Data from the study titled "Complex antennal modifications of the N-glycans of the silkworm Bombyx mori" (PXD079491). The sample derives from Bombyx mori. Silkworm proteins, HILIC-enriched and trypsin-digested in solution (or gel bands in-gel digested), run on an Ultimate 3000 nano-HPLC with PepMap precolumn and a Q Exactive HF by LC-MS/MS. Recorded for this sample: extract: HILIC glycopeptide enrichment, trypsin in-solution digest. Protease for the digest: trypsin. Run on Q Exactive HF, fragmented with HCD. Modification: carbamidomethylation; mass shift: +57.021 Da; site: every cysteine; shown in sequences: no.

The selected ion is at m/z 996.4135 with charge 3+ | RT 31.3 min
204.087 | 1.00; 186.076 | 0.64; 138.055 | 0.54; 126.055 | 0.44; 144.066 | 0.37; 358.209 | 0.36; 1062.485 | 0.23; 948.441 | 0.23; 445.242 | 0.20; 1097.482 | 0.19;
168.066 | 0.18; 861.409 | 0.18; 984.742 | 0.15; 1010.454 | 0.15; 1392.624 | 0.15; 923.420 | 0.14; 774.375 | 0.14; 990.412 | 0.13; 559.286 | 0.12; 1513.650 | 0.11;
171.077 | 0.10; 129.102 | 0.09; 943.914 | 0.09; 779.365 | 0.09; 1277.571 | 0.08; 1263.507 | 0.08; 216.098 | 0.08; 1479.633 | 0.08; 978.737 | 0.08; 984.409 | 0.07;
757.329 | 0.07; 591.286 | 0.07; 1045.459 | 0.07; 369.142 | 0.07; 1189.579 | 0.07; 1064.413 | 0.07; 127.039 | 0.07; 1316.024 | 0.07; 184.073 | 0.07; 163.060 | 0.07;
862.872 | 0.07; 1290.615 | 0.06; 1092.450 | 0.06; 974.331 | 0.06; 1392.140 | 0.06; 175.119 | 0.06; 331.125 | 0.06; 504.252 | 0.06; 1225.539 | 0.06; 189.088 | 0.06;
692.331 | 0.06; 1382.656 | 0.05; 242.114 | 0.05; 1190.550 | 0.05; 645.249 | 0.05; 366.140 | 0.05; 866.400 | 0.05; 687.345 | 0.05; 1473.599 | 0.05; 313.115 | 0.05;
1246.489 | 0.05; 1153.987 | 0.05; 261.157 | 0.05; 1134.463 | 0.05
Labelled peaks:
- y1-H2O, 129.102
- b2-H2O, 171.077
- b2, 189.088
- b3-H2O, 242.114
- y2, 261.157
- int DSQ-H2O, 313.115
- int DSQ, 331.125
- y3, 358.209
- y4, 445.242
- y5, 559.286
- y6, 687.345
- y7, 774.375
- y8, 861.409
- y17(2+), 862.872
- y9, 948.441
- p-H2O(3+), 990.412
- y10-NH3, 1045.459
- y10, 1062.485
- y22(2+), 1092.450
- b12, 1134.463
- y11, 1190.550
- b13-NH3, 1246.489
- b13, 1263.507
- y12, 1277.571
- y14, 1479.633
What it could be:
#1 STANTNNTSGDAEGSTSDSQNSSSQNSPNK	confident, 99%
Theoretical neutral mass: 2986.2256 Da
Precursor mass error: -2.3 ppm
Species: Bombyx mori
Residues whose order the peaks leave open: S1-T2, A3-T8, S9-A12, G14-T16, S17-D18, N29-K30